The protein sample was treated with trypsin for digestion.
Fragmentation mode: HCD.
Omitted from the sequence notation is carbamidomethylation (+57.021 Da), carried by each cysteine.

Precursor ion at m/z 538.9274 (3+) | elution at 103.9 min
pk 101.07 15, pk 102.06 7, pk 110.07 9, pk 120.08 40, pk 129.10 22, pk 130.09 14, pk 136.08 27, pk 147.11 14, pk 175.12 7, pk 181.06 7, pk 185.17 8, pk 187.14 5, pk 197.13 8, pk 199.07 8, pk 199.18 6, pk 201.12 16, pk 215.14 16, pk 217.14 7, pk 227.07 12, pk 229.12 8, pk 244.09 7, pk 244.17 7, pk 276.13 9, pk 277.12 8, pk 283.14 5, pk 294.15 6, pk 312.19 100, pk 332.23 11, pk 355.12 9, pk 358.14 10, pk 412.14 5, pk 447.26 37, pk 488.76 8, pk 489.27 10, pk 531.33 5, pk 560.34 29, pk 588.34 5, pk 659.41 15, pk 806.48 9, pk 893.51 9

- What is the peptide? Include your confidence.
  EDQGEYSFVIDGKK (very high, 99%)

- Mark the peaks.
  147.11 y(1)
332.23 y(3)
447.26 y(4)
560.34 y(5)
659.41 y(6)
806.48 y(7)
893.51 y(8)
129.10 y(1)-H2O
130.09 y(1)-NH3
227.07 b(2)-H2O
355.12 b(3)-H2O
412.14 b(4)-H2O
102.06 a(1)
201.12 internal-ID-CO
229.12 internal-ID
244.09 internal-DQ
101.07 imm Q
120.08 imm F
136.08 imm Y

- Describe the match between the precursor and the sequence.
  By calculation the m/z is 538.9264, which means an error of +1.9 ppm.

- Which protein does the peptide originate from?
  Titin (TTN, Q8WZ42), residues 2331 to 2344.